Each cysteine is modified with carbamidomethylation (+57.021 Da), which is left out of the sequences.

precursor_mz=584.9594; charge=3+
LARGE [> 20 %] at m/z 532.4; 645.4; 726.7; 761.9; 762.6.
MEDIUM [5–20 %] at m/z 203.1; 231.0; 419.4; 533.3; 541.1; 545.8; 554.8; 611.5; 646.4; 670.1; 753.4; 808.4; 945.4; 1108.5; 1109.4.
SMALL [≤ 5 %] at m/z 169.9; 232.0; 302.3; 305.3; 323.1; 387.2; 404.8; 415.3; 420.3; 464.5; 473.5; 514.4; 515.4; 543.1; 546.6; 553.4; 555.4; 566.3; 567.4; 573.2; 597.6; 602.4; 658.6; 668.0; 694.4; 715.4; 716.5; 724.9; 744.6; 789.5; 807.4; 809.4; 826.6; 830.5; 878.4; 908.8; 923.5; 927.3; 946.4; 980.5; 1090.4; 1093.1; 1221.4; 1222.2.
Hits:
1. TEALKDGDDYIINGTK (0.99)
Formula: C75H121N19O29
Theoretical neutral mass: 1751.8578 Da
Intensity explained: 67%
Cleavages seen: 11 of 15
Neutral mass: 1751.856 Da
Peak labels: y3 = 305.3, y4 = 419.4, y5 = 532.4, y6 = 645.4, y7 = 808.4, y8 = 923.5, y12++ = 670.1, y13++ = 726.7, y14++ = 761.9, y15++ = 826.6, b2 = 231.0, b3 = 302.3, b4 = 415.3, b7 = 715.4, b8 = 830.5, b9 = 945.4, b9++ = 473.5, b10 = 1108.5, b10++ = 554.8, b11 = 1221.4, b11++ = 611.5, b10-H2O = 1090.4, b11-H2O++ = 602.4, a2 = 203.1, y5 M+1 = 533.3, y6 M+1 = 646.4, b7 M+1 = 716.5, y7 M+1 = 809.4, b9 M+1 = 946.4, b10 M+1 = 1109.4

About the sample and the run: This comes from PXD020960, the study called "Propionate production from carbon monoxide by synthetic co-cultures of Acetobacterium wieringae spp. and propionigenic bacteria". The study covers Acetobacterium wieringae and Anaerotignum neopropionicum DSM 3847. The sample: strain: Acetobacterium wieringae strain JM + Anaerotignum neopropionicum DSM 3847; material: cell pellet; treatment: carbon monoxide with 20 mM acetate; medium: basal medium with 1 mM formate, 0.1 g/L yeast extract, 20 mM acetate, CO/N2/CO2 (50:30:20) headspace; time: day 15; extract: SDS lysate, in-gel trypsin digest; fraction: gel slice 2. The proteins underwent trypsin digestion. MS/MS on LTQ Orbitrap, fragmentation by CID. Low-resolution MS/MS; allow 0.5 m/z on fragment masses.